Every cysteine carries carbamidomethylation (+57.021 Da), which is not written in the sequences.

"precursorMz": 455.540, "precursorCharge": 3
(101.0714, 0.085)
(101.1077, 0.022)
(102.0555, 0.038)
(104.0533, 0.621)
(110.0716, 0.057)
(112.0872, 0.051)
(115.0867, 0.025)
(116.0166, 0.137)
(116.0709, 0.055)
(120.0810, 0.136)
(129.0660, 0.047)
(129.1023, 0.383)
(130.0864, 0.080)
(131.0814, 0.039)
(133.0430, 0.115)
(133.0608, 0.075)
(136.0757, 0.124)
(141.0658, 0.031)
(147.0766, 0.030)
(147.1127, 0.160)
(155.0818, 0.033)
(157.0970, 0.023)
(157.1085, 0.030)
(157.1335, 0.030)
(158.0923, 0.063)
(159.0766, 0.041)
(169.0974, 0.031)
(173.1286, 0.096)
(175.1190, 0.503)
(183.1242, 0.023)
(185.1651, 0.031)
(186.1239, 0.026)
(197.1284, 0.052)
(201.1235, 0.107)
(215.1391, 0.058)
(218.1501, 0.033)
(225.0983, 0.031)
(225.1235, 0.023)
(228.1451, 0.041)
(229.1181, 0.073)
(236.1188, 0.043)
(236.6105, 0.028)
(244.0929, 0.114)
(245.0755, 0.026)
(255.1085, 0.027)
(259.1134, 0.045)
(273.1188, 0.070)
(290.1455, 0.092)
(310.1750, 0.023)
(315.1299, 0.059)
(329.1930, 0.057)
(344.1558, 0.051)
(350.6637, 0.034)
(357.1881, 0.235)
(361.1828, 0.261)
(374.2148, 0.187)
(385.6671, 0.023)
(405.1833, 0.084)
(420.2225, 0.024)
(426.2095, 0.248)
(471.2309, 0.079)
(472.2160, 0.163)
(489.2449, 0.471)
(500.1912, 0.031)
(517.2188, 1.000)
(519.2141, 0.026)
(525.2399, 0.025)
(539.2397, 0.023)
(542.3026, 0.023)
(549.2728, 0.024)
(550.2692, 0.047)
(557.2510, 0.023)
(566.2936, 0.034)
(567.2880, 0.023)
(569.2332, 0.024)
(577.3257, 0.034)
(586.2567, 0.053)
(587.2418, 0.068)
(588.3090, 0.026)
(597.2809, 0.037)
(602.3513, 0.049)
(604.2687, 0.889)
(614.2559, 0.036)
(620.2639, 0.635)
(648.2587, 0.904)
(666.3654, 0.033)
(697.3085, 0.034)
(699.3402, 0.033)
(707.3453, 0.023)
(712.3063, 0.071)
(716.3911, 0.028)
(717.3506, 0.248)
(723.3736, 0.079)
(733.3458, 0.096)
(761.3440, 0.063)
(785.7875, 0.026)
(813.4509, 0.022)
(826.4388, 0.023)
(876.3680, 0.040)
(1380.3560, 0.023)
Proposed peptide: RAECMLDQADR
Confidence: secure, 99%
Modifications: only the fixed ones; Formula: C52H89N19O20S2; Share of listed intensity explained: 69%; Cleavages seen: 9 of 10; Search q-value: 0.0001; Protein match: Lymphocyte cytosolic protein 1 (L-plastin) (LCP1, A0A671TQQ4); Position in protein: 327-337; Protein's organism: Sparus aurata; Residues the ladder does not order: R1-A2
Labelled peaks:
- y1, 175.1190
- y2, 290.1455
- y3, 361.1828
- y4, 489.2449
- y5, 604.2687
- y6, 717.3506
- y9++, 569.2332
- b2, 228.1451
- b3, 357.1881
- b4, 517.2188
- b4++, 259.1134
- b5, 648.2587
- b6, 761.3440
- b7, 876.3680
- y1-H2O, 157.1085
- y1-NH3, 158.0923
- y2-NH3, 273.1188
- y3-NH3, 344.1558
- y4-H2O, 471.2309
- y4-NH3, 472.2160
- y4-H2O++, 236.1188
- y4-NH3++, 236.6105
- y5-H2O, 586.2567
- y5-NH3, 587.2418
- y6-H2O, 699.3402
- y6-NH3++, 350.6637
- b4-NH3, 500.1912
- a3, 329.1930
- a5, 620.2639
- a6, 733.3458
- int(LD-CO), 201.1235
- int(LD), 229.1181
- int(DQ), 244.0929
- int(DQA), 315.1299
- Q immonium, 101.0714
- E immonium, 102.0555
- M immonium, 104.0533
- R-NH3 immonium, 112.0872
- C(cam) immonium, 133.0430

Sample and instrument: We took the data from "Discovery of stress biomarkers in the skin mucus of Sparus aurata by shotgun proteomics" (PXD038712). Sample from Sparus aurata. Conditions of this sample: material: skin mucus; treatment: hypoxia. The peptides come from proteins digested with trypsin. MS instrument: Q Exactive.